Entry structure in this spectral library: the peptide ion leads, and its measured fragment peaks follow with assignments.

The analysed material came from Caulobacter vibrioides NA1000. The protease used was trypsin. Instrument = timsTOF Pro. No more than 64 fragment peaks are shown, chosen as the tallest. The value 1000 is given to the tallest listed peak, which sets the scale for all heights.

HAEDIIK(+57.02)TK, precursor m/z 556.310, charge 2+
{209.100, 21} <b2>
{230.150, 25} <y2-H2O>
{249.166, 59}
{338.145, 33} <b3>
{371.225, 39}
{402.205, 40}
{429.191, 38}
{437.213, 26}
{452.246, 39}
{453.179, 17} <b4>
{456.160, 26}
{466.766, 27}
{534.302, 30}
{534.800, 50}
{542.274, 21}
{546.360, 21} <y4>
{547.797, 17} <precursor-NH3++>
{548.794, 53}
{566.265, 63} <b5>
{586.209, 26}
{600.348, 12}
{638.359, 30}
{656.343, 21}
{660.435, 36}
{679.335, 126} <b6>
{691.303, 47}
{700.199, 33}
{765.409, 46}
{772.364, 46}
{774.467, 54} <y6>
{820.354, 37}
{847.448, 74}
{864.463, 34} <b7>
{885.510, 34} <y7-H2O>
{903.515, 109} <y7>
{906.264, 11}
{947.484, 35} <b8-H2O>
{974.550, 76} <y8>
{1111.603, 1000} <precursor>
Match confidence: 0.90

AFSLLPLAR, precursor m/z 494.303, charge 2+
{213.156, 59}
{224.978, 41}
{254.152, 29}
{264.138, 35}
{288.132, 30} <b3-H2O>
{290.141, 25}
{306.145, 42} <b3>
{315.210, 26}
{343.219, 30}
{371.799, 22}
{373.223, 80}
{374.206, 23}
{377.245, 38}
{385.815, 20}
{392.201, 42}
{401.218, 23} <b4-H2O>
{402.167, 46}
{402.221, 33}
{414.814, 24}
{418.807, 14}
{419.241, 31}
{426.764, 28}
{433.209, 15}
{433.275, 21}
{439.265, 140} <y4-NH3>
{439.278, 78}
{456.293, 1000} <y4>
{457.270, 23}
{457.517, 16}
{458.819, 13}
{459.819, 66}
{471.299, 26}
{485.806, 35}
{498.215, 31}
{505.312, 25}
{547.312, 54}
{553.355, 27}
{569.378, 335} <y5>
{570.361, 22}
{570.819, 18}
{582.370, 35}
{602.285, 18}
{645.315, 26}
{648.360, 16}
{649.384, 33}
{661.334, 21}
{661.358, 20}
{662.361, 30}
{682.461, 323} <y6>
{685.470, 22}
{705.412, 18}
{728.455, 13}
{753.376, 33}
{759.411, 27}
{769.494, 616} <y7>
{769.585, 15}
{774.431, 55}
{776.440, 23}
{779.461, 13}
{785.432, 22}
{854.522, 30}
{887.504, 24}
{916.556, 17} <y8>
{970.586, 72}
Match confidence: 0.99

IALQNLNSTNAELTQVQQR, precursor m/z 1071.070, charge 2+
{286.148, 10} <y2-NH3>
{298.214, 12} <b3>
{303.172, 20} <y2>
{316.239, 17}
{431.228, 20} <y3>
{432.242, 19}
{530.307, 59} <y4>
{540.314, 41} <b5>
{636.369, 39} <b6-NH3>
{658.365, 48} <y5>
{696.387, 11}
{759.418, 41} <y6>
{872.498, 27} <y7>
{885.441, 12}
{922.462, 18} <y16++>
{940.432, 12}
{970.509, 13} <y17-NH3++>
{979.032, 13}
{1001.539, 26} <y8>
{1020.891, 16}
{1032.454, 10}
{1049.405, 15}
{1068.906, 12}
{1074.587, 16}
{1106.545, 13}
{1141.592, 30}
{1186.619, 15} <y10>
{1270.676, 12}
{2105.099, 25}
{2124.097, 52}
{2141.130, 1000} <precursor>
{2141.947, 38}
{2142.998, 45}
Match confidence: 0.99